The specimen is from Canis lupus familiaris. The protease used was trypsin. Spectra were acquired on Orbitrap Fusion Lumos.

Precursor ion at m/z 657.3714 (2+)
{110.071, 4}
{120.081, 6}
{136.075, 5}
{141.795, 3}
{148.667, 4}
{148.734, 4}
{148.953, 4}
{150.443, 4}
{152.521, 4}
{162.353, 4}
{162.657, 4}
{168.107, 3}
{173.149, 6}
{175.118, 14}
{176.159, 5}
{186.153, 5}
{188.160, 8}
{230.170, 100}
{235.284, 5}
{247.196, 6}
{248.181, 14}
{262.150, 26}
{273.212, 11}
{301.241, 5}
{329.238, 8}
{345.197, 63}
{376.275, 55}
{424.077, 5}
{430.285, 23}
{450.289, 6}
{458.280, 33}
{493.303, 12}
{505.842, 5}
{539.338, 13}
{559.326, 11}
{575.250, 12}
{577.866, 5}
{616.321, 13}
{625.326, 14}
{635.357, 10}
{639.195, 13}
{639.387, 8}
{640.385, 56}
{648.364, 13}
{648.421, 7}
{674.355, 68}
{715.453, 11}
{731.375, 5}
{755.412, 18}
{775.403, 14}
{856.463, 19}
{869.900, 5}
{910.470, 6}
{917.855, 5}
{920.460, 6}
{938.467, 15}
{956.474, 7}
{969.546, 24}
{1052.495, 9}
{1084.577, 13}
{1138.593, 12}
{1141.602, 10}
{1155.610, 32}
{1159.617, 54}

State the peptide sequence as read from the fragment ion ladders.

The precursor at m/z 657.3714 with charge 2+ has a neutral mass of 1312.728 Da.

Start at 19.018 (water plus a proton) and follow the y series from the C-terminus:
y1 376.275: +357.257 = K(+229.16)
y2 539.338: +163.063 = Y
y3 640.385: +101.047 = T
y4 755.412: +115.027 = D
y5 856.463: +101.051 = T
y6 969.546: +113.083 = L/I
Going from the last y ion to the whole peptide (MH+): 344.19 = D with the terminal +229.16

b ladder, read from the N-terminal end, beginning with a proton (1.007):
b1 345.197: +344.190 = D with the terminal +229.16
b2 458.280: +113.083 = L/I
b3 559.326: +101.046 = T
b4 674.355: +115.029 = D
b5 775.403: +101.048 = T
b6 938.467: +163.064 = Y
Last b -> MH+ - H2O (whole peptide): 357.26 = K(+229.16)

Sequence matched: [TMT6plex]-DITDTYK[TMT6plex] (theoretical mass 1312.728 Da). Telling L from I takes more than these masses.

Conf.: 0.99
Interpreted peaks: Y immonium at 136.075; intact tag at 230.170; b1 at 345.197; y1 at 376.275; a2 at 430.285; b2 at 458.280; y2 at 539.338; b3 at 559.326; y3 at 640.385; precursor-H2O²⁺ at 648.364; b4 at 674.355; y4 at 755.412; b5 at 775.403; y5 at 856.463; a6 at 910.470; b6-H2O at 920.460; b6 at 938.467; y6 at 969.546